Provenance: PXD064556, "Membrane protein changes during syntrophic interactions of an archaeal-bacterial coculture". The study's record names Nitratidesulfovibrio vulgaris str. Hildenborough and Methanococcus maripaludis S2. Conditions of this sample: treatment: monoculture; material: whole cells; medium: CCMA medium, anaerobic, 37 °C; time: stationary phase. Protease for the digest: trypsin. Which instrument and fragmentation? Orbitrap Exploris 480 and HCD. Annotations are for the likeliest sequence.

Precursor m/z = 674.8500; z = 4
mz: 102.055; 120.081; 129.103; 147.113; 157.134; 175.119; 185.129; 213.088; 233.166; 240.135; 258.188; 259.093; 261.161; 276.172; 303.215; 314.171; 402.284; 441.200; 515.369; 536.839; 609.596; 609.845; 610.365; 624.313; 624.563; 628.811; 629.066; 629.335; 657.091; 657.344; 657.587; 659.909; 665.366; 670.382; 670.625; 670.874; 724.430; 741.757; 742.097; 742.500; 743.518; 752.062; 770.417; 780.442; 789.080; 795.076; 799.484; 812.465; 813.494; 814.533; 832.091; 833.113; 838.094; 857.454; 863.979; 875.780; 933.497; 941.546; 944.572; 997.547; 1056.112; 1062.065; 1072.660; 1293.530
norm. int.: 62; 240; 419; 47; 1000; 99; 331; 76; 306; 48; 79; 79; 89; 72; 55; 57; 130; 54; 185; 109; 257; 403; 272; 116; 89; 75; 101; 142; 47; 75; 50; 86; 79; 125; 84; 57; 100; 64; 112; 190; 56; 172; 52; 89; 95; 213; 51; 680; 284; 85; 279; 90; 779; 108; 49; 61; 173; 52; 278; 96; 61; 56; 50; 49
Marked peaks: 102.055 -> imm(E), 120.081 -> imm(F), 157.134 -> a2, 175.119 -> y1, 185.129 -> b2, 258.188 -> y4^2, 259.093 -> internal EE, 276.172 -> internal FK, 303.215 -> y2, 314.171 -> b3, 402.284 -> y3, 515.369 -> y4, 536.839 -> y10^2, 657.091 -> y23^4, 657.344 -> y23^4+i, 659.909 -> y12^2, 665.366 -> y18^3, 724.430 -> y13^2, 742.500 -> y7, 752.062 -> y20^3, 780.442 -> y14-NH3^2, 795.076 -> y21^3, 838.094 -> y22^3, 875.780 -> y23^3, 933.497 -> y17^2, 944.572 -> y9, 997.547 -> y18^2, 1062.065 -> y19^2
Likeliest peptide: AIEEMEKSDSEEVFKMAGGILVKR (confidence 99%)
Molecular formula: C116H194N30O39S2 | Precursor error: +5.5 ppm | Backbone bonds with an ion: 16 of 23 | Organism: Methanococcus maripaludis | Order not shown by the fragments: S8-E11, V13-F14, M16-A17, G18-I20